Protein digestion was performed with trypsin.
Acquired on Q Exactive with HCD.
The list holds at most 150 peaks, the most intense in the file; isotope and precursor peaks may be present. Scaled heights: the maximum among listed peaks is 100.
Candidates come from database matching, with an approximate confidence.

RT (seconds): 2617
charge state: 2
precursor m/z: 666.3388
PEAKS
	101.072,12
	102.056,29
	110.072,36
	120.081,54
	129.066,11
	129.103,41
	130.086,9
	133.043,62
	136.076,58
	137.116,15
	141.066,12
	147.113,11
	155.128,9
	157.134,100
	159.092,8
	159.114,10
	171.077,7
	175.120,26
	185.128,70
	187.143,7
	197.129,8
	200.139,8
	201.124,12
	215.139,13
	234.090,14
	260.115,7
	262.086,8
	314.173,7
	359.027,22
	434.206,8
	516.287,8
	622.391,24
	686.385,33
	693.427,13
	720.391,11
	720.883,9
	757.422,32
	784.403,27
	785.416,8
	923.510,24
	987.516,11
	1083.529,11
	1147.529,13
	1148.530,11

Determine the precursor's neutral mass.
M = (m/z − 1.00728) × 2 = 1330.663 Da.

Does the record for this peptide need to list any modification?
Yes, the peptide carries carbamidomethylation on C3, oxidation on M9 and a heavy SILAC label on R12.

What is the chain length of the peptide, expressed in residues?
12 residues in total.

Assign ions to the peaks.
516.287 y4, 686.385 y6, 757.422 y7, 987.516 y9, 185.128 b2, 1147.529 b11, 622.391 y6-CH4SO, 693.427 y7-CH4SO, 923.510 y9-CH4SO, 157.134 a2, 102.056 imm E, 133.043 imm C(cam), 1148.530 b11 isotope

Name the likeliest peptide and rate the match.
AIC[+57.0215]TEAGLM[+15.9949]ALR[+10.0083] (0.99)

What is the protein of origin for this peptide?
26S proteasome regulatory subunit 4 (PSMC1, P62191, Homo sapiens), residues 397 to 408.

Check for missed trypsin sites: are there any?
No missed cleavages.

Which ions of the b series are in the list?
b2 and b11.